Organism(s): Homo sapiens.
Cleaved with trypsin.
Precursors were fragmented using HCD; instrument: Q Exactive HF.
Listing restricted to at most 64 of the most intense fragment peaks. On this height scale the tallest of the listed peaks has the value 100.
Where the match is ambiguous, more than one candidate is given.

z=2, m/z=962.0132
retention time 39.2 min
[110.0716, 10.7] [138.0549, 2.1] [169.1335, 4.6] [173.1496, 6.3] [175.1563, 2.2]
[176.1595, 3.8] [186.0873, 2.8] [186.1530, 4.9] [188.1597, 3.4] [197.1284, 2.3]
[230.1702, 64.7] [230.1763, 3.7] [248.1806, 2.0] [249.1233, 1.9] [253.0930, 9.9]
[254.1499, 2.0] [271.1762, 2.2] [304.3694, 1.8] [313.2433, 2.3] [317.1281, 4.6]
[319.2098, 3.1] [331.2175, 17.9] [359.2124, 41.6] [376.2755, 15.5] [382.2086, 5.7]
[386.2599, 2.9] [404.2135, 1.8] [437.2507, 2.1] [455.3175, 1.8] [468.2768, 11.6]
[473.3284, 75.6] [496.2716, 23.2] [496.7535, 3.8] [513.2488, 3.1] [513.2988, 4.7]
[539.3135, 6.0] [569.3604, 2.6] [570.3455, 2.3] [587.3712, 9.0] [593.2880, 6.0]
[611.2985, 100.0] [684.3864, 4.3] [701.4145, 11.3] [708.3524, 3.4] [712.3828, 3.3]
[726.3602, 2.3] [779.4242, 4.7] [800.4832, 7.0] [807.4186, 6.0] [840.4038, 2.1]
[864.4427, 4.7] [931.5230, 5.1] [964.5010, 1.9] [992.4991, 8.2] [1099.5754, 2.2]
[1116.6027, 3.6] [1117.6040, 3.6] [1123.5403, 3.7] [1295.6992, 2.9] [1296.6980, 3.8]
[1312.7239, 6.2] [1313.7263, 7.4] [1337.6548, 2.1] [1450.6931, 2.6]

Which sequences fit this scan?
(tmt)-EHDPVGQMVNNPK(tmt) (99%)

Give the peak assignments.
ion	m/z
y1	376.2755
y2	473.3284
y3	587.3712
y4	701.4145
y5	800.4832
y6	931.5230
y8	1116.6027
y10	1312.7239
b1	359.2124
b2	496.2716
b3	611.2985
b4	708.3524
b5	807.4186
b6	864.4427
b7	992.4991
b7 2+	496.7535
b8	1123.5403
b11	1450.6931
y2-H2O	455.3175
y3-H2O	569.3604
y3-NH3	570.3455
y4-NH3	684.3864
y8-NH3	1099.5754
y10-NH3	1295.6992
b3-H2O	593.2880
a1	331.2175
a2	468.2768
a5	779.4242
a7	964.5010
int(PV-CO)	169.1335
int(GQ)	186.0873
int(PV)	197.1284
int(HD)	253.0930
int(PVG)	254.1499
int(GQM)	317.1281
int(PVGQ)	382.2086
int(PVGQM)	513.2488
imm(H)	110.0716
intact tag	230.1702
y8 isotope	1117.6040
y10-NH3 isotope	1296.6980
y10 isotope	1313.7263